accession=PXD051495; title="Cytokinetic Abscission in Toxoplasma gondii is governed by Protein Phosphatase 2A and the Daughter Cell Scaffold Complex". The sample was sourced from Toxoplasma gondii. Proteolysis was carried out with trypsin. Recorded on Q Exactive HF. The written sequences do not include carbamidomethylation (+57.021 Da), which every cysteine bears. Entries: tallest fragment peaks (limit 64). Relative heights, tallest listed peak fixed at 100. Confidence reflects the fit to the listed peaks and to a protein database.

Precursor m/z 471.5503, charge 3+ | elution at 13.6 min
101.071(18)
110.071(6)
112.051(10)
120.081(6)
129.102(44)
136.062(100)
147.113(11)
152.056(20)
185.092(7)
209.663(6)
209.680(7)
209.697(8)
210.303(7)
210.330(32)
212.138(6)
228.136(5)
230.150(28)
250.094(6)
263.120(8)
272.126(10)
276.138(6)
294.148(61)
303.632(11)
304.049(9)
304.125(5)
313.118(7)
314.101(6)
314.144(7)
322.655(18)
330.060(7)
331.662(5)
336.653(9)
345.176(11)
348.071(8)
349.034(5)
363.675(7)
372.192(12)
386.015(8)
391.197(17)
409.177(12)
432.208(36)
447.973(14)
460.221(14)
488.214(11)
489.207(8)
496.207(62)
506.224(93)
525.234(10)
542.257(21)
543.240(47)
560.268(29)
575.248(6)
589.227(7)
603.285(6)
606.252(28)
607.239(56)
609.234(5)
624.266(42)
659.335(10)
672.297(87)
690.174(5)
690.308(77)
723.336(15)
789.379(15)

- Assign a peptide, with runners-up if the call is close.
  KFDDPSVQSDM(+15.99)K, very high, 99%

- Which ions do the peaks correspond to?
  101.071 Imm-Q, 120.081 Imm-F, 129.102 y1-H2O, 147.113 y1, 185.092 int(PS), 228.136 int(VQ), 230.150 y2-CH4SO, 276.138 y2-H2O, 294.148 y2, 303.632 y5-H2O++, 304.125 y5-NH3++, 336.653 b6-H2O++, 345.176 y3-CH4SO, 391.197 b3, 409.177 y3, 432.208 y4-CH4SO, 488.214 b4-H2O, 496.207 y4, 506.224 b4, 560.268 y5-CH4SO, 606.252 y5-H2O, 607.239 y5-NH3, 624.266 y5, 659.335 y6-CH4SO, 672.297 b6-H2O, 690.308 b6, 723.336 y6, 789.379 b7

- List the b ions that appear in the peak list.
  b3, b4, b6 and b7.

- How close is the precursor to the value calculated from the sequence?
  The expected m/z is 471.5503, making the error +0.1 ppm.

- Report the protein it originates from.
  Heat shock protein HSP70 (HSP70, A0A125YXI9), residues 77 to 88.

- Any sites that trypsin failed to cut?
  n = 1; after K1.